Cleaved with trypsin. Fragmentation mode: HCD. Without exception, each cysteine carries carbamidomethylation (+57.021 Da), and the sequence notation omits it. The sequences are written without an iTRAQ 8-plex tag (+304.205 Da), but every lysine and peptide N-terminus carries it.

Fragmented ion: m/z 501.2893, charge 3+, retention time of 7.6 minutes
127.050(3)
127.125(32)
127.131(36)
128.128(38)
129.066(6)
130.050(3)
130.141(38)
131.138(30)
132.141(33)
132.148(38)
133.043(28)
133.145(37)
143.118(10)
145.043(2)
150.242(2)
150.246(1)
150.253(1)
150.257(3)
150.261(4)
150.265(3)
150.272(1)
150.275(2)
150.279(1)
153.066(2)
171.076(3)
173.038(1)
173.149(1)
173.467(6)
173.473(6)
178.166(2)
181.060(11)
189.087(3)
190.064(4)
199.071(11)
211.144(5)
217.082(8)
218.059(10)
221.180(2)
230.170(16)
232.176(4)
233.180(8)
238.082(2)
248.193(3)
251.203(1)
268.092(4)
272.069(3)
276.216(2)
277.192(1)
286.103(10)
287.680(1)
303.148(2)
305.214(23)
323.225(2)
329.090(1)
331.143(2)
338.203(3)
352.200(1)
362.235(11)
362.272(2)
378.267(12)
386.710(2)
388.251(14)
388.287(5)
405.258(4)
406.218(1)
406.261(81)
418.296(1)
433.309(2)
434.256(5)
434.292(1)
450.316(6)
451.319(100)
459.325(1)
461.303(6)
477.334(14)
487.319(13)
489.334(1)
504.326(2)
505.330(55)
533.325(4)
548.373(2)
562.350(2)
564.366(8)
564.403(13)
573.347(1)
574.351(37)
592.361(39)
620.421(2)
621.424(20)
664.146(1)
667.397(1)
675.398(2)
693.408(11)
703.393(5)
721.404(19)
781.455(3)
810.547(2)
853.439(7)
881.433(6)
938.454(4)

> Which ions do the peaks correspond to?
451.319 y1
564.403 y2
621.424 y3
781.455 y4
406.261 b1
505.330 b2
592.361 b3
721.404 b4
881.433 b5
938.454 b6
433.309 y1-H2O
434.292 y1-NH3
487.319 b2-H2O
574.351 b3-H2O
703.393 b4-H2O
378.267 a1
477.334 a2
564.366 a3
693.408 a4
853.439 a5
189.087 SE-CO internal
190.064 CG-CO internal
199.071 SE-H2O internal
217.082 SE internal
218.059 CG internal
331.143 CGL internal
133.043 C(cam) immonium
305.214 whole tag

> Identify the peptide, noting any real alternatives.
  TVSECGLK [near certain, 99%]

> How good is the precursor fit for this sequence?
The expected m/z is 501.2883, making the error +2.0 ppm.

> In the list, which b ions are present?
b1, b2, b3, b4, b5 and b6.

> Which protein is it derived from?
UV excision repair protein RAD23 (RAD23, P32628), residues 56 to 63.